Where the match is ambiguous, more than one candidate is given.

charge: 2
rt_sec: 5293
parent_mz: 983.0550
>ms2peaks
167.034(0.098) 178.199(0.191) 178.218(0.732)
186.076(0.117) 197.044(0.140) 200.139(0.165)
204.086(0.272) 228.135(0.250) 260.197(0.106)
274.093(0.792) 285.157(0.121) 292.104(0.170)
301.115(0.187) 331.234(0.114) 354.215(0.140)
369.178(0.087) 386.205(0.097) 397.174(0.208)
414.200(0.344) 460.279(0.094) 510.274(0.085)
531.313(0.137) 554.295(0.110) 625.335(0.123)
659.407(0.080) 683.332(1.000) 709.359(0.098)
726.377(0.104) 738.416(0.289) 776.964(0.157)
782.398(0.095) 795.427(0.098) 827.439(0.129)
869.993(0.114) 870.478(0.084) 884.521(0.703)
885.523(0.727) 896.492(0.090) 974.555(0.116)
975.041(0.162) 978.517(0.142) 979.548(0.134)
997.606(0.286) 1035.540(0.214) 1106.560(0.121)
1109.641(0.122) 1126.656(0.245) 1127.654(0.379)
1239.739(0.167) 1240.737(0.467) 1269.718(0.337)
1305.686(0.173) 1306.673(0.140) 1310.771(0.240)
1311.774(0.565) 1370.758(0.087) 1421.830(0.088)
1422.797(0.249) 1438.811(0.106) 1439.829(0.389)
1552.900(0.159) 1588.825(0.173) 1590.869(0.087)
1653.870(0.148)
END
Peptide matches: {"LNGEIQALELPQKAEALK": "99%"}
Modified residues: none | Molecular formula: C87H149N23O28 | Mass error: +0.6 ppm | Intensity explained: 37% | Backbone bonds with an ion: 14 of 17 | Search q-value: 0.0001 | Order taken from the database: L1-N2, P11-Q12, L17-K18
Fragment assignments: 260.197 y2 | 331.234 y3 | 460.279 y4 | 531.313 y5 | 659.407 y6 | 884.521 y8 | 997.606 y9 | 1126.656 y10 | 1239.739 y11 | 1310.771 y12 | 1438.811 y13 | 228.135 b2 | 285.157 b3 | 414.200 b4 | 726.377 b7 | 1109.641 y10-NH3 | 397.174 b4-NH3 | 709.359 b7-NH3 | 200.139 a2 | 386.205 a4 | 974.555 parent-NH3 2+ | 301.115 int NGE | 354.215 int PQK | 554.295 int PQKAE | 625.335 int PQKAEA | 885.523 y8 13C

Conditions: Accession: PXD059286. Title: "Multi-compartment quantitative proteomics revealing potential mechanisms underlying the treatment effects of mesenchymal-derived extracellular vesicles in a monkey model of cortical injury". The sample material stems from Macaca mulatta. enzyme=trypsin. Spectra from Orbitrap Fusion Lumos, fragmentation method HCD.